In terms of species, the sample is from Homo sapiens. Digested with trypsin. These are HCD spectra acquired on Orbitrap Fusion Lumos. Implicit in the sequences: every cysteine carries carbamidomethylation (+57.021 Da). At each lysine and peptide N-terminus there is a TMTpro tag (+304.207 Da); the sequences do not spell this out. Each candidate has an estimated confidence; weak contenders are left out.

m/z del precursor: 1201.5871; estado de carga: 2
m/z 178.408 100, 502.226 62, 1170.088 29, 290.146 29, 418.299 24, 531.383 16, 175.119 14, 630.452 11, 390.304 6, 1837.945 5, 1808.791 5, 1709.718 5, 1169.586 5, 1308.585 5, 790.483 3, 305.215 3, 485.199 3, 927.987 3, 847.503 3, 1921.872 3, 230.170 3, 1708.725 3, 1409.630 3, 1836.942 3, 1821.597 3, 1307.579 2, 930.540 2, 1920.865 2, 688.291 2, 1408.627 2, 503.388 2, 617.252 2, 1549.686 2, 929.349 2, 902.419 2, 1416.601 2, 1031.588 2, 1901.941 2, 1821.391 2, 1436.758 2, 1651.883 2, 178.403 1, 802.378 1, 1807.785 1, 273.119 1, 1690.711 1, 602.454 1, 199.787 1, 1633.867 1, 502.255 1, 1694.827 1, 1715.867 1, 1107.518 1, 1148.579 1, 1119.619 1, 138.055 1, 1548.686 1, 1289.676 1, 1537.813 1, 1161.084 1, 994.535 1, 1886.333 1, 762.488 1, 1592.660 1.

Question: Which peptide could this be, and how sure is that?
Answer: LIVCGM[+15.9949]TSNGFTIADPDDR
Estimated probability: 99%

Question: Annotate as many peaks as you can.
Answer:
y1	175.119
y2-NH3	273.119
y2	290.146
cleaved tag	305.215
a1	390.304
b1	418.299
y4-NH3	485.199
y4	502.226
a2	503.388
b2	531.383
a3	602.454
y5	617.252
b3	630.452
y6	688.291
a4	762.488
b4	790.483
b5	847.503
y8	902.419
b6-CH4SO	930.540
b6	994.535
b7-CH4SO	1031.588
precursor-CH4SO++	1169.586
b10-CH4SO	1289.676
y12	1307.579
y13	1408.627
y13 isotope	1409.630
b11-CH4SO	1436.758
y15-CH4SO	1548.686
y15-CH4SO isotope	1549.686
y16-CH4SO	1708.725
y16-CH4SO isotope	1709.718
y17-CH4SO	1807.785
b15-CH4SO	1836.942
b15-CH4SO isotope	1837.945
y18-CH4SO	1920.865
y18-CH4SO isotope	1921.872

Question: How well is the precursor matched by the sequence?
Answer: Using the theoretical m/z of 1201.5862, one obtains an error of +0.8 ppm.

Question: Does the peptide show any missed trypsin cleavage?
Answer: There are none.